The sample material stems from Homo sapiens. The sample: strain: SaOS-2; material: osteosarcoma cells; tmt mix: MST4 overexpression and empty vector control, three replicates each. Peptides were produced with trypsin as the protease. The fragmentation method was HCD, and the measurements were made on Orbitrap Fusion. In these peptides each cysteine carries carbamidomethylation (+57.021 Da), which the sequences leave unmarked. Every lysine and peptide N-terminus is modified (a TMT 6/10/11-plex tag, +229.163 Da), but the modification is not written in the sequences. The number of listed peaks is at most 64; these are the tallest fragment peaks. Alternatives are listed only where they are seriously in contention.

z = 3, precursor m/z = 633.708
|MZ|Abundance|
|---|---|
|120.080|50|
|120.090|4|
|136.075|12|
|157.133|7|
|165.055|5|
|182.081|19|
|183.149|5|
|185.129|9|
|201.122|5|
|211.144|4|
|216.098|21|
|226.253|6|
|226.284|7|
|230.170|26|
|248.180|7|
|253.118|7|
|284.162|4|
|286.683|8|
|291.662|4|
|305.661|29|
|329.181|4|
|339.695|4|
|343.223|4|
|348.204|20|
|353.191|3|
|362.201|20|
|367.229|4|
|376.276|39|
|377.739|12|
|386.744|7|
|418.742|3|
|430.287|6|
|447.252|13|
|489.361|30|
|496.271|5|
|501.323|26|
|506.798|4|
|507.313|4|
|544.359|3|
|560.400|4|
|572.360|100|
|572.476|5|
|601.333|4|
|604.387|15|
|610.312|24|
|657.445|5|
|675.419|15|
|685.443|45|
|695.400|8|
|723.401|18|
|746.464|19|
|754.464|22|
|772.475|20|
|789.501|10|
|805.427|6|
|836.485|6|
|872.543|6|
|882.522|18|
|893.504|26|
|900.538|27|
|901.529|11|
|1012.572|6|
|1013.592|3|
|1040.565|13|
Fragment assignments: 376.276 [y1], 489.361 [y2], 604.387 [y3], 675.419 [y4], 746.464 [y5], 367.229 [b1], 496.271 [b2], 610.312 [b3], 305.661 [b3 2+], 723.401 [b4], 362.201 [b4 2+], 836.485 [b5], 418.742 [b5 2+], 893.504 [b6], 447.252 [b6 2+], 1040.565 [b7], 353.191 [b4-H2O 2+], 695.400 [a4], 1012.572 [a7], 120.080 [immonium F], 230.170 [cleaved tag]
Likeliest peptide: HENILGFIAADIK, very high
Molecular formula: C82[13C]8H145N19[15N]2O23 | Monoisotopic mass: 1898.1031 Da | Intensity explained: 42% | Backbone bonds with an ion: 12 of 12 | Neutral mass: 1898.102 Da | Residues whose order the peaks leave open: none